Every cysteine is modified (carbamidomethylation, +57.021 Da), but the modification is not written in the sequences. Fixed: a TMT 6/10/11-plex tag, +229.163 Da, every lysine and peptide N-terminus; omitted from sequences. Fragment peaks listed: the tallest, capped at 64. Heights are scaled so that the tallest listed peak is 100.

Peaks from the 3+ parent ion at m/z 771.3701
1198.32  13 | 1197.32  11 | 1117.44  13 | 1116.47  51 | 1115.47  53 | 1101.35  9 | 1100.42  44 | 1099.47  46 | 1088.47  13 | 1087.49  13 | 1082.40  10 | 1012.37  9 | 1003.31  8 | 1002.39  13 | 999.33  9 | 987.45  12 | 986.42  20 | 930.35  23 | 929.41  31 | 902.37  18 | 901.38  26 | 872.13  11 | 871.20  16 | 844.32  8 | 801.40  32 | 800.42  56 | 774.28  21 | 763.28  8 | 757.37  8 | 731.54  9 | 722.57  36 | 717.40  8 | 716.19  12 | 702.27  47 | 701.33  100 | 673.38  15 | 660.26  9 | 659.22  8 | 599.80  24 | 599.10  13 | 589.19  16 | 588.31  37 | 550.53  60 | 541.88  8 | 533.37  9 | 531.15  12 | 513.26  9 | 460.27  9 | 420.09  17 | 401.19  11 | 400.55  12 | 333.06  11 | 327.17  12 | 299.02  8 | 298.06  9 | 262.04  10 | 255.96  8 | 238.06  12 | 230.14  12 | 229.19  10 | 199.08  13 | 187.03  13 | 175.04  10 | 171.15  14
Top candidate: ETAGLVEGEPTGAGGGS[+79.9663]LSASR (probable); alternatively ETAGLVEGEPTGAGGGSLS[+79.9663]ASR (unlikely)
Formula: C89[13C]4H156N26[15N]O39P
Calculated monoisotopic mass: 2311.0896 Da
Error: -0.5 ppm
Bonds covered: 15 of 21
From protein: PDZ domain-containing protein GIPC2 (GIPC2, Q8TF65)
Location: 15-36
Protein's organism: Homo sapiens
Observed mass: 2311.088 Da
Peak assignments for the first candidate:
1198.32  13 none | 1197.32  11 y13+ | 1117.44  13 none | 1116.47  51 none | 1115.47  53 b9+ | 1101.35  9 none | 1100.42  44 none | 1099.47  46 y13-H3PO4+ | 1088.47  13 none | 1087.49  13 a9+ | 1082.40  10 y12-H2O+ | 1012.37  9 none | 1003.31  8 y12-H3PO4+ isotope | 1002.39  13 y12-H3PO4+ | 999.33  9 y11+ | 987.45  12 b8+ isotope | 986.42  20 b8+ | 930.35  23 b7+ isotope | 929.41  31 b7+ | 902.37  18 none | 901.38  26 none | 872.13  11 y9+ isotope | 871.20  16 y9+ | 844.32  8 y10-H3PO4+ | 801.40  32 b6+ isotope | 800.42  56 b6+ | 774.28  21 none | 763.28  8 none | 757.37  8 none | 731.54  9 none | 722.57  36 none | 717.40  8 none | 716.19  12 y8-H3PO4+ | 702.27  47 b5+ isotope | 701.33  100 b5+ | 673.38  15 none | 660.26  9 none | 659.22  8 y7-H3PO4+ | 599.80  24 none | 599.10  13 y13++ | 589.19  16 b4+ isotope | 588.31  37 b4+ | 550.53  60 y12++ | 541.88  8 y12-H2O++ | 533.37  9 none | 531.15  12 b3+ | 513.26  9 b3-H2O+ | 460.27  9 b2+ | 420.09  17 y4+ | 401.19  11 none | 400.55  12 none | 333.06  11 y3+ | 327.17  12 none | 299.02  8 none | 298.06  9 none | 262.04  10 y2+ | 255.96  8 none | 238.06  12 none | 230.14  12 none | 229.19  10 none | 199.08  13 none | 187.03  13 none | 175.04  10 y1+ | 171.15  14 none

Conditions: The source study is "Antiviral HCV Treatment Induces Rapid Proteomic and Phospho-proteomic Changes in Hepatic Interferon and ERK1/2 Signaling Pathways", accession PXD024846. The sample material stems from Homo sapiens. Recorded for this sample: material: liver biopsy; clinical group: chronic hepatitis C virus infection; treatment: before and after direct-acting antiviral therapy mixed in TMT plex. Instrument for these spectra: Orbitrap Fusion. Fragment m/z values are accurate only to about 0.5.